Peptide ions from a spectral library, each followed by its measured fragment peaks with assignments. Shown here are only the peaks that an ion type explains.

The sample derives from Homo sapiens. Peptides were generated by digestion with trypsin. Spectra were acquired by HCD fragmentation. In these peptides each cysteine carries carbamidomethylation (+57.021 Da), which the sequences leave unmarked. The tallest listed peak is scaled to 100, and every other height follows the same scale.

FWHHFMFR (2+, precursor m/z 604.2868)
110.071 : 47 <Imm-H>
120.081 : 11 <Imm-F>
158.092 : 1 <y1-NH3>
159.091 : 7 <Imm-W>
175.119 : 13 <y1>
247.130 : 5 <internal HH-CO>
257.138 : 3 <internal HF-CO>
275.125 : 17 <internal HH>
285.134 : 8 <internal HF>
305.159 : 5 <y2-NH3>
306.160 : 16 <a2>
322.188 : 5 <y2>
324.145 : 16 <internal WH>
334.153 : 4 <b2>
369.181 : 30 <y5^2+>
416.176 : 1 <internal HFM>
422.193 : 1 <internal HHF>
437.710 : 59 <y6^2+>
453.229 : 13 <y3>
461.203 : 1 <internal WHH>
471.214 : 29 <b3>
522.236 : 4 <y7-NH3^2+>
530.752 : 7 <y7^2+>
531.251 : 8 <y7^2+ isotope>
580.275 : 4 <a4>
583.267 : 3 <y4-NH3>
595.280 : 1 <precursor-H2O^2+>
600.296 : 58 <y4>
608.268 : 3 <b4>
720.326 : 6 <y5-NH3>
737.354 : 100 <y5>
755.343 : 1 <b5>
857.374 : 1 <y6-NH3>
874.413 : 50 <y6>
886.378 : 1 <b6>
1060.489 : 1 <y7>
Confidence in the match: near certain, 99%